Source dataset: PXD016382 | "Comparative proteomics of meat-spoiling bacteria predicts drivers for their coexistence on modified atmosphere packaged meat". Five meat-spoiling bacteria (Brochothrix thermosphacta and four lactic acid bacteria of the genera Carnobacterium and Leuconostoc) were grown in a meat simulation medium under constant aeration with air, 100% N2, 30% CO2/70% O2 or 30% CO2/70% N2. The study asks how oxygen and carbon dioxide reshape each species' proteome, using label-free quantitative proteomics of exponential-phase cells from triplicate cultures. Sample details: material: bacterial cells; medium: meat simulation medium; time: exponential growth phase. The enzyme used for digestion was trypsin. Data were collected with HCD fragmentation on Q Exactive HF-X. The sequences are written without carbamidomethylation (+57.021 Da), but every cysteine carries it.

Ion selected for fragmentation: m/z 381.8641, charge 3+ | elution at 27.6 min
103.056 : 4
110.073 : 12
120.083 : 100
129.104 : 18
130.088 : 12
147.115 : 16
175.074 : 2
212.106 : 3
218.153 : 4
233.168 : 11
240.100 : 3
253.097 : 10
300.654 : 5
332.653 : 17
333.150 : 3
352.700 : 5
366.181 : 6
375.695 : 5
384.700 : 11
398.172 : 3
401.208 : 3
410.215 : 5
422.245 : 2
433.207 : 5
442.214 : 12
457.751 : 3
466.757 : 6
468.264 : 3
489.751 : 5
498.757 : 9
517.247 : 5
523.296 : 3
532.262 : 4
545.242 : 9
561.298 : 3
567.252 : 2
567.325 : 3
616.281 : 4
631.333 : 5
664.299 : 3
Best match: FLDHVM[Oxidation]THK
Conf.: almost certain, 99%
PTMs: oxidation on M6; Error: +14.1 ppm; Intensity explained: 75%; Bonds covered: 6 of 8; Organism: Carnobacterium maltaromaticum; Observed mass: 1142.570 Da; Order not fixed by the main ion series: M6-H8
Ions assigned:
m/z 110.073: imm. H
m/z 120.083: imm. F
m/z 129.104: y1-H2O
m/z 130.088: y1-NH3
m/z 147.115: y1
m/z 233.168: a2
m/z 253.097: internal-DH
m/z 352.700: y6-CH4SO(2+)
m/z 366.181: internal-LDH
m/z 375.695: y6-H2O(2+)
m/z 384.700: y6(2+)
m/z 410.215: y7-CH4SO(2+)
m/z 433.207: y7-H2O(2+)
m/z 442.214: y7(2+)
m/z 466.757: y8-CH4SO(2+)
m/z 468.264: y4-CH4SO
m/z 489.751: y8-H2O(2+)
m/z 498.757: y8(2+)
m/z 532.262: y4
m/z 631.333: y5